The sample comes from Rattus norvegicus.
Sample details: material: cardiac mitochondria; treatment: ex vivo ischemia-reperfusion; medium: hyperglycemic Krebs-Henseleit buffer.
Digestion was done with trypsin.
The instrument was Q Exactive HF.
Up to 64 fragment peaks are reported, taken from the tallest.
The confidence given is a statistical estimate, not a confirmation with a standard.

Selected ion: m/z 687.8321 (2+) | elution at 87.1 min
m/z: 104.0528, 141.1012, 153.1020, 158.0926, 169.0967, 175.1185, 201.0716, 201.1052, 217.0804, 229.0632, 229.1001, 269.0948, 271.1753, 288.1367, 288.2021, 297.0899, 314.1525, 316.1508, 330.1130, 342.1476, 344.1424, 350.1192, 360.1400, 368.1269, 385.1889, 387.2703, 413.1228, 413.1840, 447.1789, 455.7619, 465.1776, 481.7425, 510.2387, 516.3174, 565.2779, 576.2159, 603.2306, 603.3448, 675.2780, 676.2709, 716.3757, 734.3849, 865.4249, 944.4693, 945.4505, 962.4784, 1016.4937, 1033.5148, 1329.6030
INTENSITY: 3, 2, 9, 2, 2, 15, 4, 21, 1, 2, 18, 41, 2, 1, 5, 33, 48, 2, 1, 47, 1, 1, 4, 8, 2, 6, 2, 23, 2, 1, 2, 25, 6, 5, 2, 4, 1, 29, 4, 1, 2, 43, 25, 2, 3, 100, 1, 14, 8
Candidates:
1) C(nem)LAPMMSEVIR (0.99)
Mods: N-ethylmaleimide on C1
Monoisotopic mass: 1373.6506 Da
Mass error: -0.7 ppm
Matched intensity: 80%
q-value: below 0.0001
Source protein: Trifunctional enzyme subunit alpha, mitochondrial (Hadha, Q64428)
Location: 550-560
Assignments: 104.0528 is imm M, 141.1012 is internal AP-CO, 158.0926 is y1-NH3+, 169.0967 is internal AP, 175.1185 is y1+, 201.0716 is a1+, 201.1052 is internal PM-CO, 217.0804 is internal SE, 229.1001 is internal PM, 271.1753 is y2-NH3+, 288.2021 is y2+, 314.1525 is a2+, 316.1508 is internal SEV, 342.1476 is b2+, 350.1192 is internal MMS, 360.1400 is internal PMM, 385.1889 is a3+, 387.2703 is y3+, 413.1840 is b3+, 481.7425 is y8++, 510.2387 is b4+, 516.3174 is y4+, 576.2159 is internal PMMSE, 603.3448 is y5+, 675.2780 is internal PMMSEV, 716.3757 is y6-H2O+, 734.3849 is y6+, 865.4249 is y7+, 944.4693 is y8-H2O+, 945.4505 is y8-NH3+, 962.4784 is y8+, 1016.4937 is y9-NH3+, 1033.5148 is y9+